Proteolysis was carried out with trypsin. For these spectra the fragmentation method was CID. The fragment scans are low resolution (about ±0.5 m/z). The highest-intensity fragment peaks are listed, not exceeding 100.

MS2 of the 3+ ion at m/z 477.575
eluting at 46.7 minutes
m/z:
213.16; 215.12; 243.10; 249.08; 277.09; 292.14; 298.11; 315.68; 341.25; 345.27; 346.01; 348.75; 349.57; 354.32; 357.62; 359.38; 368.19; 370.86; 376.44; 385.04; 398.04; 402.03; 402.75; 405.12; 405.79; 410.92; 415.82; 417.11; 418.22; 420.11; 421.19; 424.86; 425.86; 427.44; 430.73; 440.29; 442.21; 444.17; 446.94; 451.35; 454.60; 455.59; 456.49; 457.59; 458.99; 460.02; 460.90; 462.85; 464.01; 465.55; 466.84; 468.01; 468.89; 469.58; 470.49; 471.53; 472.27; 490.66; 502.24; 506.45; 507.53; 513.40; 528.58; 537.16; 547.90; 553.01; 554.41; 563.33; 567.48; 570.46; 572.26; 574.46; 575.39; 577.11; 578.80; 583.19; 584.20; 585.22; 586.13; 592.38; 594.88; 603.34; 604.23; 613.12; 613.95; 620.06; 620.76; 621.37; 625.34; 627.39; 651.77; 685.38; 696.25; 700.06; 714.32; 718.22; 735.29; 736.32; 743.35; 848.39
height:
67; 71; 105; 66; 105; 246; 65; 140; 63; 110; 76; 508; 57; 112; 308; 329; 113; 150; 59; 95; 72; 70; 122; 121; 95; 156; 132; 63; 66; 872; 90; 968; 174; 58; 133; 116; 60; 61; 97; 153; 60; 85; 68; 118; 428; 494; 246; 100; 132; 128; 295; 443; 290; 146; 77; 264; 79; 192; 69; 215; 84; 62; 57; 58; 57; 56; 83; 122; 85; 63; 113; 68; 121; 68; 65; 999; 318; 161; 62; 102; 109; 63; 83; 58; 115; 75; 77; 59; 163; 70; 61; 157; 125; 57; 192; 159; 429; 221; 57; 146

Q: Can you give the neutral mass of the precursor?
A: 1429.703 Da, obtained as 3 × (m/z − 1.00728).

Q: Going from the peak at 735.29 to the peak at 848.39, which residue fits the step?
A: A difference of 113.10 is observed; it matches leucine or isoleucine (L/I), residue mass 113.08.

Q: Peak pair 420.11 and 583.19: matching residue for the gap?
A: Difference 163.08, in line with tyrosine (Y) (residue mass 163.06).

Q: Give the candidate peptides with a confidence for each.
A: NKLESYIYNMR, very strong, 99%

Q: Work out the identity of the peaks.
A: 583.19 y4, 424.86 b7++, 420.11 y3, 348.75 y5++, 735.29 b6, 584.20 y4 iso1, 736.32 b6 iso1, 506.45 b8++, 848.39 b7, 696.25 y5, 563.33 b9++, 572.26 b5, 368.19 b6++, 594.88 y9++, 243.10 b2, 421.19 y3 iso1, 215.12 a2